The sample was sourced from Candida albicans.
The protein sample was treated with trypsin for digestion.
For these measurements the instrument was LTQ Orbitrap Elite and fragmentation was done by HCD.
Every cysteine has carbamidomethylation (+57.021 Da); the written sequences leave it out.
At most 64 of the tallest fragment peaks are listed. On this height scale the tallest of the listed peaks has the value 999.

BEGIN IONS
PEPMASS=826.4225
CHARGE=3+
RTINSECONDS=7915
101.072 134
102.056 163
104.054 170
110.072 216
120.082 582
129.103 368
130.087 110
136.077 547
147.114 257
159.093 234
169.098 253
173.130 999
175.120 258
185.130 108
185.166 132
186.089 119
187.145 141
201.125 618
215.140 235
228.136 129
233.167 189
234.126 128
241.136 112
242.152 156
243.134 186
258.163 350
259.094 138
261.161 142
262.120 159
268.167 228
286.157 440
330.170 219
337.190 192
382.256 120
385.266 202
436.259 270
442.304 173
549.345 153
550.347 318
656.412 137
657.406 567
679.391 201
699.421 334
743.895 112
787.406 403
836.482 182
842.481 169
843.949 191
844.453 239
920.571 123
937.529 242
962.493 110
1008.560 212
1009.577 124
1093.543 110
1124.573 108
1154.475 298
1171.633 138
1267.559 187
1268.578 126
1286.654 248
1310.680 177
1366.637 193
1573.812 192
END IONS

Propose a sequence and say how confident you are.
  SLEEANFISSIDYATHGGSIPLR (secure)

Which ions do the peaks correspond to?
175.120 -> y1 | 699.421 -> y7 | 836.482 -> y8 | 937.529 -> y9 | 1008.560 -> y10 | 1171.633 -> y11 | 1286.654 -> y12 | 743.895 -> y14 2+ | 1573.812 -> y15 | 787.406 -> y15 2+ | 843.949 -> y16 2+ | 201.125 -> b2 | 330.170 -> b3 | 173.130 -> a2 | 102.056 -> immonium E | 110.072 -> immonium H | 120.082 -> immonium F | 136.077 -> immonium Y | 844.453 -> y16 2+ 13C

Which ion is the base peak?
The identity of the m/z 173.130 peak is a2: the first 2 residues (SL), charge 1+, minus CO.